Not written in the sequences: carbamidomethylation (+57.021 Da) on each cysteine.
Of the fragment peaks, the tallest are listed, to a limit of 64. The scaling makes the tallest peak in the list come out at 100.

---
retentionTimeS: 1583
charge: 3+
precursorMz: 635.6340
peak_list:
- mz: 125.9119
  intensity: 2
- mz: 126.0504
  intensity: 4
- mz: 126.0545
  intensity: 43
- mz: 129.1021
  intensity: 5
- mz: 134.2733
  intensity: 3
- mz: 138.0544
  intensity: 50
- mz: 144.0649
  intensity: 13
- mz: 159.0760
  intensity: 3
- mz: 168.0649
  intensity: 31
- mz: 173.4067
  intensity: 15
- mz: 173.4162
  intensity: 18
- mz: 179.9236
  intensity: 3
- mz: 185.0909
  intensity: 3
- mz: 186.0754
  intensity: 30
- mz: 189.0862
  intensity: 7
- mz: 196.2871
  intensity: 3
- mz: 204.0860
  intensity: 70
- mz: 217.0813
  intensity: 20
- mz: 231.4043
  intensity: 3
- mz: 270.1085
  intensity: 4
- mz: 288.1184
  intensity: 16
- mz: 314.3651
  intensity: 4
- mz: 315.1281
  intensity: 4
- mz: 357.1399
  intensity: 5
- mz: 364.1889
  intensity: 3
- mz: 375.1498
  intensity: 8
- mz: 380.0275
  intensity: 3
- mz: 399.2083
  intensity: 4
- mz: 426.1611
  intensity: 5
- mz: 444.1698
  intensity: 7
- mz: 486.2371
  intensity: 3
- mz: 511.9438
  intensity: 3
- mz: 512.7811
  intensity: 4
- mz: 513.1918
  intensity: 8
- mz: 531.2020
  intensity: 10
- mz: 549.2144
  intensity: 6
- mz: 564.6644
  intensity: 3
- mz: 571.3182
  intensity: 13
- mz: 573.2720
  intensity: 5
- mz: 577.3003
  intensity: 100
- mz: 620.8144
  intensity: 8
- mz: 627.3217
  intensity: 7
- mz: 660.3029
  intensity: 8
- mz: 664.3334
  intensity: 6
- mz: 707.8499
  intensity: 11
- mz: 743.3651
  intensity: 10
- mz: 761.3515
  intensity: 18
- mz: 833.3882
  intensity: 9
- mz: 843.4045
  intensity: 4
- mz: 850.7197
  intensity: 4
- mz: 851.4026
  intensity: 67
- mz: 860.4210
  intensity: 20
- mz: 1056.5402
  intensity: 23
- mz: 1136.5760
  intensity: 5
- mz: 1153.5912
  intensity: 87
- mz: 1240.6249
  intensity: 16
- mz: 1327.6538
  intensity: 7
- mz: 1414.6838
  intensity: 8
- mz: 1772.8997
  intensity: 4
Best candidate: SEASSSPPVVTSSSHSR with O-linked sugar of composition HexNAc1 (+203.079 Da) (unlocalised) - 90%
Precursor neutral mass: 1903.880 Da
Annotated peaks:
399.2083 y3
486.2371 y4
573.2720 y5
660.3029 y6
761.3515 y7
860.4210 y8
1056.5402 y10
1153.5912 y11
577.3003 y11^2
1240.6249 y12
620.8144 y12^2
1327.6538 y13
664.3334 y13^2
1414.6838 y14
707.8499 y14^2
743.3651 y15^2
217.0813 b2
288.1184 b3
375.1498 b4
549.2144 b6
1136.5760 y11-NH3
270.1085 b3-H2O
357.1399 b4-H2O
444.1698 b5-H2O
531.2020 b6-H2O
189.0862 a2
138.0544 HexNAc fragment
144.0649 HexNAc fragment
168.0649 HexNAc-2H2O
186.0754 HexNAc-H2O
204.0860 HexNAc
851.4026 Y0^2
159.0760 int(AS)
185.0909 int(SP)

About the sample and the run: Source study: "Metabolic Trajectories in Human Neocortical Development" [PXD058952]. Derived from Homo sapiens. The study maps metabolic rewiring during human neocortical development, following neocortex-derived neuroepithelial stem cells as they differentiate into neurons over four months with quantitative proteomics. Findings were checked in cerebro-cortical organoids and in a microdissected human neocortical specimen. The peptides result from digestion with trypsin. Instrument used: Orbitrap Fusion. Fragmentation used: HCD.